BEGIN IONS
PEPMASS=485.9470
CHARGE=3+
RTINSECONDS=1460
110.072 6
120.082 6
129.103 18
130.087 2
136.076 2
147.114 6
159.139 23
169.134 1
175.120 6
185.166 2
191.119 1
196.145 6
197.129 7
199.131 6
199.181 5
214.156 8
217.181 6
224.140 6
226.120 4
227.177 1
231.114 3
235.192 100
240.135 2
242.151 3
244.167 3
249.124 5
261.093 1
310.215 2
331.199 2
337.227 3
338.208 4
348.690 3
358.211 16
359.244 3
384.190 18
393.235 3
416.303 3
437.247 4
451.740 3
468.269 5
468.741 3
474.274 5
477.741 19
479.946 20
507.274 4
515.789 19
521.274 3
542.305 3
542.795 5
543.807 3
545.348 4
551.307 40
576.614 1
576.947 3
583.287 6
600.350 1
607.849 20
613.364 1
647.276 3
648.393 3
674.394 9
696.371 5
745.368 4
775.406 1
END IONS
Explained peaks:
y1 +K	147.114
y3 +LR	416.303
y4 +E	545.348
y5 +E	674.394
y9(2+)	515.789
y10(2+) +A	551.307
y11(2+) +I	607.849
b2 +QL	242.151
y1-H2O	129.103
y1-NH3	130.087
y6-NH3(2+)	393.235
y9-NH3(2+)	507.274
y10-H2O(2+)	542.305
y10-NH3(2+)	542.795
b2-H2O	224.140
b3-H2O	337.227
b3-NH3	338.208
a2	214.156
precursor-H2O(3+)	479.946
First choice: QLIAGGNKEELRK, 0.99
PTMs: none | Mass error: -0.9 ppm | Share of listed intensity explained: 37% | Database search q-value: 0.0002 | From protein: Phosphopentomutase (Pgm2, Q7TSV4) | Protein positions: 45-57 | Protein's organism: Mus musculus | Precursor neutral mass: 1454.819 Da | Stretches of unproven order: Q1-L2, G5-K8, L11-R12

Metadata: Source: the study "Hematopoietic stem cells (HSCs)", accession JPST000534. The sample was obtained from Mus musculus. Conditions of this sample: material: hematopoietic stem cells. The digestion used trypsin. Acquisition instrument: Orbitrap Fusion Lumos.